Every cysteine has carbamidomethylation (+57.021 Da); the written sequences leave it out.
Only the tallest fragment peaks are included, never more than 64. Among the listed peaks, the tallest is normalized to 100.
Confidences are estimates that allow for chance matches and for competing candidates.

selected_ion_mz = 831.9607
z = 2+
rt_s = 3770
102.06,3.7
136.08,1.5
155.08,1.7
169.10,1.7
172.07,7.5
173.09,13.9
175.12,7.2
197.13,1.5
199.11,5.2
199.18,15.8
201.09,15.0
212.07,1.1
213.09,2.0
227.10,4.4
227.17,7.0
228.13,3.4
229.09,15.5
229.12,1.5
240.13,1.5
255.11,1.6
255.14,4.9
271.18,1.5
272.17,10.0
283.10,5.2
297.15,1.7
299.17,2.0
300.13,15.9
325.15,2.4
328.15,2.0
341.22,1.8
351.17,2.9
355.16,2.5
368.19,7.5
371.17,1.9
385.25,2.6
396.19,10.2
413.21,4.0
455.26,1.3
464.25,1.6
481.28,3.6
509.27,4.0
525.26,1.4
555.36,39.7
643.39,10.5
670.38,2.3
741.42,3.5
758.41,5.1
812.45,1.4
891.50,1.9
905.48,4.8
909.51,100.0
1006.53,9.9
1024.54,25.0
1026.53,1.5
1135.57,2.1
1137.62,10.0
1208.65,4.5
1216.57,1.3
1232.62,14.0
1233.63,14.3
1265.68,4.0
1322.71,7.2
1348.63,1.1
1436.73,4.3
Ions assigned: 175.12 y(1) +R, 272.17 y(2) +P, 385.25 y(3) +L, 555.36 y(5) +GL, 670.38 y(6) +D, 741.42 y(7) +A, 812.45 y(8) +A, 909.51 y(9) +P, 1024.54 y(10) +D, 1137.62 y(11) +I, 1208.65 y(12) +A, 1265.68 y(13) +G, 1322.71 y(14) +G, 227.17 b(2) +IL, 341.22 b(3) +N, 455.26 b(5) +GG, 255.14 y(2)-NH3, 891.50 y(9)-H2O, 1006.53 y(10)-H2O, 509.27 b(6)-NH3, 905.48 b(10)-NH3, 199.18 a(2), 169.10 int(PA), 172.07 int(NG), 213.09 int(DP), 228.13 int(LN), 229.09 int(NGG), 229.12 int(ID), 240.13 int(PAA), 299.17 int(GGAI), 300.13 int(NGGA), 355.16 int(DPAA), 525.26 int(PAADGL)
Proposed sequence: ILNGGAIDPAADGLLPR
Conf.: 0.99
Mods: none; Chemical formula: C73H123N21O23; Precursor mass error: -1.9 ppm; Cleavages seen: 14 of 16; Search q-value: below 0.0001; Protein: Glycine/betaine/sarcosine/D-proline reductase family selenoprotein B (HMPREF9195_00486, A0AA87TFR0); Measured neutral mass: 1661.907 Da; Residues the ladder does not order: G13-L14
Probably mixed in: AEIDPETFDQLNIR, charge 2, m/z 830.91; its peaks: 201.09 b(2), 643.39 y(5), 758.41 y(6), 1135.57 y(9), 1232.62 y(10)

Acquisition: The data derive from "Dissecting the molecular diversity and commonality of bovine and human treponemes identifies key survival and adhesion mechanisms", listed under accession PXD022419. The sample: material: cell pellet. Protease: trypsin. Instrument for these spectra: Q Exactive.